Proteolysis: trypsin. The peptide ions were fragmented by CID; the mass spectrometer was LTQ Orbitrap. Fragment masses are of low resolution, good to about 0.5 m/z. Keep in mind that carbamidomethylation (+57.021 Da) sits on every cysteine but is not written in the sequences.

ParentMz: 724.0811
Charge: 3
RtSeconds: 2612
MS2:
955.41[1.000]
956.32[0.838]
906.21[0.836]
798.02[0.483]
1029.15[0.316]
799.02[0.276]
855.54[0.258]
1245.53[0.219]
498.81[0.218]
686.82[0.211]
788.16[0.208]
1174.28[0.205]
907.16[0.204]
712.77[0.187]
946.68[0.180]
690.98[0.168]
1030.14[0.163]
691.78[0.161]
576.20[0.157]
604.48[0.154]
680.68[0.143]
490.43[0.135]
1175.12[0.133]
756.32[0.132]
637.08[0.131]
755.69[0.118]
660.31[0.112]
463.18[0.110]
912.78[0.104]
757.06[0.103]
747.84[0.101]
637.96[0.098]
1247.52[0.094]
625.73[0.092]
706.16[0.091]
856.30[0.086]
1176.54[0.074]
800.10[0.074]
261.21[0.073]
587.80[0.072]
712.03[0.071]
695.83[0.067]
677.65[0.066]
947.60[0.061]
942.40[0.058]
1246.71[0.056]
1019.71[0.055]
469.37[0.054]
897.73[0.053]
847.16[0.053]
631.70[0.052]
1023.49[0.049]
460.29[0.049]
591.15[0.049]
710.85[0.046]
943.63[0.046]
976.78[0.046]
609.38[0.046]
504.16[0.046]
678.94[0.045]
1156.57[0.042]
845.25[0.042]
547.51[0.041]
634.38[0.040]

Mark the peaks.
b2 at 261.21, y4 at 460.29, y8++ at 463.18, y9++ or y13+++ at 498.81, b5 at 576.20, b10++ at 587.80, y16+++ at 604.48, y11++ at 634.38, y6 at 660.31, y12++ at 690.98, b13++ at 756.32, y7 at 788.16, y14++ at 798.02, y15++ at 855.54, y16++ at 906.21, b16++ at 912.78, y17++ at 955.41, y18++ at 1029.15, b10-H2O at 1156.57, b11 at 1245.53, b11 13C at 1246.71

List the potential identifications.
- IFVTDTILRDAHQSLLATR (0.90)

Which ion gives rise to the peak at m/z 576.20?
The peak at m/z 576.20 is b5: the first 5 residues (IFVTD), charge 1+.

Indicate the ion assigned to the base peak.
It is y17++ at m/z 955.41: the last 17 residues (VTDTILRDAHQSLLATR), charge 2+.

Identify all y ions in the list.
y4, y6, y7, y8, y11, y12, y14, y15, y16, y17 and y18.